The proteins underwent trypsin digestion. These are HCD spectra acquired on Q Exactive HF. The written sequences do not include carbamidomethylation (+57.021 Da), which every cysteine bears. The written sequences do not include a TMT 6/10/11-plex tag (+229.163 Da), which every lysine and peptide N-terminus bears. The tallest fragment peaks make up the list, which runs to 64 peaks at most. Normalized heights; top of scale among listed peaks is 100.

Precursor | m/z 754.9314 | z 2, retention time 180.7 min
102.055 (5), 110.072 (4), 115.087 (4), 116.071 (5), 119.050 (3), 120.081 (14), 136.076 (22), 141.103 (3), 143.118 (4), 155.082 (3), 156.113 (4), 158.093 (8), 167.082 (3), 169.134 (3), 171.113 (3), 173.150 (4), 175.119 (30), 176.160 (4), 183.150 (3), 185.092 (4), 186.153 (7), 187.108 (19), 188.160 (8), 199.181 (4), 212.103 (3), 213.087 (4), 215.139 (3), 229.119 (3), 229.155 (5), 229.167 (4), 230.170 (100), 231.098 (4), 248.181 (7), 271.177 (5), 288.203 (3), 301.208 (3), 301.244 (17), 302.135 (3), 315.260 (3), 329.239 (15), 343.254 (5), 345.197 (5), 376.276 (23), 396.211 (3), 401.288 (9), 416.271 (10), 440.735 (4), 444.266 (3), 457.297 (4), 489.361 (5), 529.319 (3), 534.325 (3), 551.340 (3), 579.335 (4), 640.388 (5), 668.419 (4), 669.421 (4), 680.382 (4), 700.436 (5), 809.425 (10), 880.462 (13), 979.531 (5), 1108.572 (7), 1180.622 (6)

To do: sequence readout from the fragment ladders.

Charge 2+ and m/z 754.9314 put the neutral mass of the precursor at 1507.848 Da.

y ions read from the C-terminal end; the starting point is water plus a proton (19.018):
y1 175.119: +156.101 = R
y2 288.203: +113.084 = L/I
y3 401.288: +113.085 = L/I
y 700.436: +299.148 = maybe L/I + W; order not shown
y 1180.622: +480.186 = an unread stretch
Intact peptide (MH+) less the final y ion: 328.23 = V with the terminal +229.16

The b series is read from the N-terminus and starts from a proton (1.007):
b1 329.239: +328.232 = V with the terminal +229.16
b2 416.271: +87.032 = S
b3 579.335: +163.064 = Y
b4 680.382: +101.047 = T
b5 809.425: +129.043 = E
b6 880.462: +71.037 = A
b7 979.531: +99.069 = V
b8 1108.572: +129.041 = E
What remains between the final b ion and the whole peptide (MH+, less water)? 382.27 = an unread stretch

Peptide matched to the spectrum: VSYTEAVELLR, computed mass 1507.845 Da. Caveat: nothing in these steps tells L from I.

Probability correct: 0.99
Fragment assignments: [(102.055, "E immonium"), (136.076, "Y immonium"), (158.093, "y1-NH3"), (175.119, "y1"), (230.170, "tag ion"), (271.177, "y2-NH3"), (288.203, "y2"), (301.244, "a1"), (302.135, "int TEA"), (329.239, "b1"), (401.288, "y3"), (416.271, "b2"), (551.340, "a3"), (579.335, "b3"), (680.382, "b4"), (700.436, "y6"), (809.425, "b5"), (880.462, "b6"), (979.531, "b7"), (1108.572, "b8"), (1180.622, "y10")]